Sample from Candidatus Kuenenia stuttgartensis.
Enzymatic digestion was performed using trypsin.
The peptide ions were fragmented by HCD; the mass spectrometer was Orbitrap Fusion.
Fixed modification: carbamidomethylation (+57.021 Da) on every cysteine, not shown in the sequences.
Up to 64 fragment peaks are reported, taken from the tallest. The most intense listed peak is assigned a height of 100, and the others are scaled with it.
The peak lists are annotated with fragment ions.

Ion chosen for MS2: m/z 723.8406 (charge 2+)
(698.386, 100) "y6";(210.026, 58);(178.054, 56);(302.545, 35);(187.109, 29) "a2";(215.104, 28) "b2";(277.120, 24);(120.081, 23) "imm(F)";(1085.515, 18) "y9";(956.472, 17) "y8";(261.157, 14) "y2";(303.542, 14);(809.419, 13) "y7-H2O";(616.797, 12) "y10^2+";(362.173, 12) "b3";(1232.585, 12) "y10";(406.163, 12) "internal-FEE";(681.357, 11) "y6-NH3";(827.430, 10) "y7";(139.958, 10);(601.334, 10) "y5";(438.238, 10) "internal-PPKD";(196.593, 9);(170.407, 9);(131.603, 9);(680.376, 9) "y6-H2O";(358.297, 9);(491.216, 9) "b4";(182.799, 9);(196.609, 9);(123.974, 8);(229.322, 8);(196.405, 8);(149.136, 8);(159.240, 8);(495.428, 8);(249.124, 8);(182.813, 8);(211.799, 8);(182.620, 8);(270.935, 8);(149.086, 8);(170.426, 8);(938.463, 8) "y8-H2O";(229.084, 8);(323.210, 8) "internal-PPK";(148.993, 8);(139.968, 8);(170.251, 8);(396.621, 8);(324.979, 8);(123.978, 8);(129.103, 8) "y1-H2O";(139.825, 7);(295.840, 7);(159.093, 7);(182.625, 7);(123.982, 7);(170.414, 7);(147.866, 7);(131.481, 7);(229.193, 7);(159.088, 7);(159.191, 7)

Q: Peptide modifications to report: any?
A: Negative.

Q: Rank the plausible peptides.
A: {"DVFEEEPPKDNK": "secure"}

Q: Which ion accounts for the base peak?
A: At m/z 698.386: y6, corresponding to the last 6 residues (PPKDNK), charge 1+.

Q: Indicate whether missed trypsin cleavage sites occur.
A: It contains 1, located after K9.

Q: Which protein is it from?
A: D-3-phosphoglycerate dehydrogenase (serA, Q1PZY1, Kuenenia stuttgartiensis), residues 264 to 275.

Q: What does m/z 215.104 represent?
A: Ion b2 is the peak at m/z 215.104: the first 2 residues (DV), charge 1+.